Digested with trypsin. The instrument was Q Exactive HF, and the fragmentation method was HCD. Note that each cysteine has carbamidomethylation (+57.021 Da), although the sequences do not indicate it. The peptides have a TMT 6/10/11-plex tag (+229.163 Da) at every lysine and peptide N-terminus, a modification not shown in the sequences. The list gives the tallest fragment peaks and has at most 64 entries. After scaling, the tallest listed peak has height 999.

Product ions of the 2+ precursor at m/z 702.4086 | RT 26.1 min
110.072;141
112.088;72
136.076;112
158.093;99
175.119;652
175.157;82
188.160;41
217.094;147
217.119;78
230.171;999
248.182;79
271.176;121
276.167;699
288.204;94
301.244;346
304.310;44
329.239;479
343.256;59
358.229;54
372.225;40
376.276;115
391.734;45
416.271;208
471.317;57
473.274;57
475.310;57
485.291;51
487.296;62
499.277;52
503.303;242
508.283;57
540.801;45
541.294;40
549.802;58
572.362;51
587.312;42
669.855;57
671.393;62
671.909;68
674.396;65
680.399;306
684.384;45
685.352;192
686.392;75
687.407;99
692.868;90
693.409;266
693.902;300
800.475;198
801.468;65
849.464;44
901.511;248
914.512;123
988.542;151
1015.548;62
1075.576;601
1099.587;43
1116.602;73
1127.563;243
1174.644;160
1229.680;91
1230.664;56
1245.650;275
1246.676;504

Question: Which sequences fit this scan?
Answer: VSSPTVNTTLR (very strong, 99%)

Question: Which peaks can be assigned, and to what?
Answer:
112.088	imm. R-NH3
158.093	y1-NH3
175.119	y1
230.171	cleaved tag
271.176	y2-NH3
288.204	y2
301.244	a1
329.239	b1
372.225	y3-NH3
416.271	b2
473.274	y4-NH3
475.310	a3
485.291	b3-H2O
503.303	b3
587.312	y5-NH3
693.409	precursor-H2O 2+
800.475	b6
901.511	y8
914.512	b7
988.542	y9
1075.576	y10
1099.587	b9-NH3
1116.602	b9
Likely co-fragmented peptide: GALTGGYYDTR, charge 2, m/z 701.86; its peaks: y2 276.167, b2 358.229, b3 471.317, b4 572.362, b7 849.464, b9 1127.563